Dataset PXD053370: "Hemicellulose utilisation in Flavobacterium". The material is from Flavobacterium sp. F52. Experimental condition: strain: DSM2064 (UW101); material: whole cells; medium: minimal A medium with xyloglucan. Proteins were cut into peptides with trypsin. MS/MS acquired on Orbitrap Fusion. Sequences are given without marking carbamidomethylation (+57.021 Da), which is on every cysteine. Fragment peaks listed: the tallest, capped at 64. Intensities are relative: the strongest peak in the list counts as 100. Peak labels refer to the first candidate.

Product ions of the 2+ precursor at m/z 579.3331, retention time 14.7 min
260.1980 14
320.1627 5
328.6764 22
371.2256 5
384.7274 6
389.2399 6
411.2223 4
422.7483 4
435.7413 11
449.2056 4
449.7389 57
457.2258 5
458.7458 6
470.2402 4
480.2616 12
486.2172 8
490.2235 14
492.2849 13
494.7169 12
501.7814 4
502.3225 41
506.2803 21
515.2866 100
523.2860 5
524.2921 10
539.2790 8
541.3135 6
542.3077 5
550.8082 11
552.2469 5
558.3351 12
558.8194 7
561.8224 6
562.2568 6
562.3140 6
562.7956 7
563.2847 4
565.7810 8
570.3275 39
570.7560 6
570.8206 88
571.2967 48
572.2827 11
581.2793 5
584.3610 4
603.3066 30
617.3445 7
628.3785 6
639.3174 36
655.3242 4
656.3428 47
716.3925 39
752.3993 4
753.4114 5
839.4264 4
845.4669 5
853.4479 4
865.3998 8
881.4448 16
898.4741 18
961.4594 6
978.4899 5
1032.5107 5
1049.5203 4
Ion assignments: {"y2 +LK": 260.20, "y3 +E": 389.24, "y4 +I": 502.32, "y5 +D": 617.34, "y7 +VE": 845.47, "b4": 541.31, "b5 +D": 656.34, "b5^2": 328.68, "b7 +IE": 898.47, "b7^2": 449.74, "b8^2 +L": 506.28, "y3-H2O": 371.23, "y8-H2O^2": 492.28, "b4-NH3": 524.29, "b5-NH3": 639.32, "b5-NH3^2": 320.16, "b6-NH3": 752.40, "b7-NH3": 881.44, "prec-H2O^2": 570.33, "prec-NH3^2": 570.82, "int(VEDI)": 457.23}
Interpretation: RRVEDIELK
ID confidence: firm
PTMs: none | Molecular formula: C49H88N16O16 | Calculated mass: 1156.6564 Da | Bonds covered: 6 of 8 | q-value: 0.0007 | Neutral mass: 1156.652 Da